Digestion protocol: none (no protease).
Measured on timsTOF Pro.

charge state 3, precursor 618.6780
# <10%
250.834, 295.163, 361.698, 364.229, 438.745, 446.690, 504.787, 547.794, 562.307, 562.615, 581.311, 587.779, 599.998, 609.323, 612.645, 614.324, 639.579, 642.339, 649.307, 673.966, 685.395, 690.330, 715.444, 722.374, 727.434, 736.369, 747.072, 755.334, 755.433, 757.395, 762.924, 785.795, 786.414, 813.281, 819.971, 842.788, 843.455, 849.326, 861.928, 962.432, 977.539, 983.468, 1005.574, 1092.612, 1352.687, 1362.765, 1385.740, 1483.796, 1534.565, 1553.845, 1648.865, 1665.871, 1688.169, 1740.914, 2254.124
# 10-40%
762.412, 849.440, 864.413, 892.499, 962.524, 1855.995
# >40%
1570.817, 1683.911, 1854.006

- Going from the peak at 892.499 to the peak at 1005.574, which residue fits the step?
  The two peaks differ by 113.075; this matches leucine or isoleucine (L/I), residue mass 113.084.

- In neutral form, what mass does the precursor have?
  That works out to 1853.012 Da: (m/z − 1.00728) × 3.

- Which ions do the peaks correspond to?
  {"295.163": "y2 +YI", "762.412": "y6", "849.440": "y7 +S", "962.524": "y8 +I", "1483.796": "y12", "1570.817": "y13 +S", "1683.911": "y14 +L", "755.433": "b7", "892.499": "b8 +H", "1005.574": "b9 +I", "1092.612": "b10 +S", "1665.871": "y14-H2O", "722.374": "b13-NH3^2+", "1854.006": "p", "364.229": "internal LHI"}

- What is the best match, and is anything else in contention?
  GLLSDRLHISPDRVYI
Confidence: 99%